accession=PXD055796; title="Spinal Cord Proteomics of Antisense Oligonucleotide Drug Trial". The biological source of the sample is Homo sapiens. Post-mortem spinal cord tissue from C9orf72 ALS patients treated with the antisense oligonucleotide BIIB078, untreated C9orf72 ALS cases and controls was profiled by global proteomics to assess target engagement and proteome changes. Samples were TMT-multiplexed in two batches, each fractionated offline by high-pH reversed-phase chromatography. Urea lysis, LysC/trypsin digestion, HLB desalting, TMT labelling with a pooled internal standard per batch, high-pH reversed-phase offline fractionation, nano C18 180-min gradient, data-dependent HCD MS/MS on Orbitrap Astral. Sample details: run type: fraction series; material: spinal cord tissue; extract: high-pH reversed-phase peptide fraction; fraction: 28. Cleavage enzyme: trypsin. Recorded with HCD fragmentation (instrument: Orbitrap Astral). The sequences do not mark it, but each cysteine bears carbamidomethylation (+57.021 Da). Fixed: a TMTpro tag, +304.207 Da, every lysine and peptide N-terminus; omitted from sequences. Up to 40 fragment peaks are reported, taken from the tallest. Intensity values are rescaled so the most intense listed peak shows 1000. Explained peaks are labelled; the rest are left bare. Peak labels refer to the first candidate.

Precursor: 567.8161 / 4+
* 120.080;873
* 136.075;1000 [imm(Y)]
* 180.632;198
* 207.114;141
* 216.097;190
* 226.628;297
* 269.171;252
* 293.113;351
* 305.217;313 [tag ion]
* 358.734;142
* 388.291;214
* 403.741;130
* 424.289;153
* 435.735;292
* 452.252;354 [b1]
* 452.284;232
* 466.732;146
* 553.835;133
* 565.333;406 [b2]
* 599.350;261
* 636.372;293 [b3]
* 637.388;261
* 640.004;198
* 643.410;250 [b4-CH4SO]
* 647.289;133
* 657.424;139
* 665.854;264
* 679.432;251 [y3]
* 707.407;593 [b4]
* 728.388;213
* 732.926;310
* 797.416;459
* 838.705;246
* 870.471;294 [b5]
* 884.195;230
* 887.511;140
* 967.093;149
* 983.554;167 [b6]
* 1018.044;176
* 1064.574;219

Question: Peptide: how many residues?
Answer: The peptide has 14 residues.

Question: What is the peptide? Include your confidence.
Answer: M[+15.9949]LAAYLYEVSQLKD
Confidence: 99%
Other candidates: none

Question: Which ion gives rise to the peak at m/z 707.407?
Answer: Assignment for m/z 707.407: b4, i.e. the first 4 residues (MLAA), charge 1+.

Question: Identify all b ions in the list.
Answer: b1, b2, b3, b4, b5 and b6.

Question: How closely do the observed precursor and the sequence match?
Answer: Referenced to the computed m/z of 567.8165, the error is -0.7 ppm.

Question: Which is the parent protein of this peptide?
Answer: Cytosolic non-specific dipeptidase (CNDP2, Q96KP4), residues 462 to 475.